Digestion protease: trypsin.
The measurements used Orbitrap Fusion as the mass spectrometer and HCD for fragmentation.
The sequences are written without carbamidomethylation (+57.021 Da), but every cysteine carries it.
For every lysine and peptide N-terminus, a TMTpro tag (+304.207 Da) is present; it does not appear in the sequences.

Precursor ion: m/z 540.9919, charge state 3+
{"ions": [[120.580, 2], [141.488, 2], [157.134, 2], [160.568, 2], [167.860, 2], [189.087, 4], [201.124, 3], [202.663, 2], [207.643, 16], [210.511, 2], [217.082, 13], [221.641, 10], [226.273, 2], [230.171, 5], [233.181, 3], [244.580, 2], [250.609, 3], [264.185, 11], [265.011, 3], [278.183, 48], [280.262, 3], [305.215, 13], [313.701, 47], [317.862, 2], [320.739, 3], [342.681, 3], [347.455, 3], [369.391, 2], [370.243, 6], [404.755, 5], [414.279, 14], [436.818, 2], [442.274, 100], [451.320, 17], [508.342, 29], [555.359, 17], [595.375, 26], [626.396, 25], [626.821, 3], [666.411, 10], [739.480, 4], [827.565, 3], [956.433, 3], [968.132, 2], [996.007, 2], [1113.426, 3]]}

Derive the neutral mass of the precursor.
Take the m/z, subtract 1.00728, multiply what remains by 3, and you get 1619.954 Da.

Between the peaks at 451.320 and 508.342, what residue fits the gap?
The gap is 57.022, which matches glycine (G), residue mass 57.021.

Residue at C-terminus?
Residue: lysine (K).

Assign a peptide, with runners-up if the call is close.
HLALSEASGK
Reliability: very strong

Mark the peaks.
b1 442.274
b2²⁺ 278.183
b3²⁺ 313.701
y2 508.342
y3 595.375
b3 626.396
b2 555.359
y1 451.320
a1 414.279
int(SE) 217.082
whole tag 305.215
b1²⁺ 221.641
y4 666.411
b4²⁺ 370.243
b5-H2O²⁺ 404.755
int(SE-CO) 189.087
b4 739.480
int(LS) 201.124